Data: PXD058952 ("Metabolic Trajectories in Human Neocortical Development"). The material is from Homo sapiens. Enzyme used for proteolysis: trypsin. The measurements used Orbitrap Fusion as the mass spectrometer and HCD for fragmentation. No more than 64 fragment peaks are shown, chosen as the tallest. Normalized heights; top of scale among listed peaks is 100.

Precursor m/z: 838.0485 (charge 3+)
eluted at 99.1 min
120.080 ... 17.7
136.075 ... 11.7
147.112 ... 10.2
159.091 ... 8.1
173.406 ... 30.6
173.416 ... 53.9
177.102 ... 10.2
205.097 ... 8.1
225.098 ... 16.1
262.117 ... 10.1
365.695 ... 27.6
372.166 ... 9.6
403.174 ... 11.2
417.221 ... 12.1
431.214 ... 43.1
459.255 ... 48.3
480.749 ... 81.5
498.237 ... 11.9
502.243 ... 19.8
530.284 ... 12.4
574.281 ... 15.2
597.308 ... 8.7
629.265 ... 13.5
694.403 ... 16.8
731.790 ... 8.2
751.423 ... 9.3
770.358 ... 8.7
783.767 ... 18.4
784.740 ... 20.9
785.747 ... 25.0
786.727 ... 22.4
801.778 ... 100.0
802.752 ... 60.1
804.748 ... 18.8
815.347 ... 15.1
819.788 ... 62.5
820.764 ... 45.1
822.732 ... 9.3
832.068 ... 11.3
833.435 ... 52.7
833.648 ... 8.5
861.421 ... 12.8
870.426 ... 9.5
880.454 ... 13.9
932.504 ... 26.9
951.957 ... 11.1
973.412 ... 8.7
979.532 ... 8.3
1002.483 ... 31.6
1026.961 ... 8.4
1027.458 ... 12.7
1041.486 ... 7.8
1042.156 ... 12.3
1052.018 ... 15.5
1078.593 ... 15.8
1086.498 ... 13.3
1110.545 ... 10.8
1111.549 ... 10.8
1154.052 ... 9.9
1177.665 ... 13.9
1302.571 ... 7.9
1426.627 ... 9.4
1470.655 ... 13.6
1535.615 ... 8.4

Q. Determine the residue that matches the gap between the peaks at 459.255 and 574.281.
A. The separation is 115.026, consistent with aspartate (D) at residue mass 115.027.

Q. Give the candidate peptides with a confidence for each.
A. SHFEQWGTLTDC[+47.9847]VVMRDPNTK [90%]

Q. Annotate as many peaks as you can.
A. 147.112: y1; 459.255: y4; 574.281: y5; 365.695: y6 2+; 861.421: y7; 431.214: y7 2+; 480.749: y8 2+; 530.284: y9 2+; 1426.627: y12; 770.358: y13 2+; 225.098: b2; 372.166: b3; 629.265: b5; 815.347: b6; 973.412: b8; 1086.498: b9; 1302.571: b11; 1535.615: b13-NH3; 403.174: int(MRD); 502.243: int(VMRD); 120.080: immonium F; 159.091: immonium W

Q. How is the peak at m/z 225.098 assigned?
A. Peak m/z 225.098 -> b2: the first 2 residues (SH), charge 1+.

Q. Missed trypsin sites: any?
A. 1 missed, following R16.

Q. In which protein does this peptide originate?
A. Heterogeneous nuclear ribonucleoprotein A1 (HNRNPA1, P09651), residues 32 to 52 (shared; other genes: 2).

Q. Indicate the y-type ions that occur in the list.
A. y1, y4, y5, y6, y7, y8, y9, y12 and y13.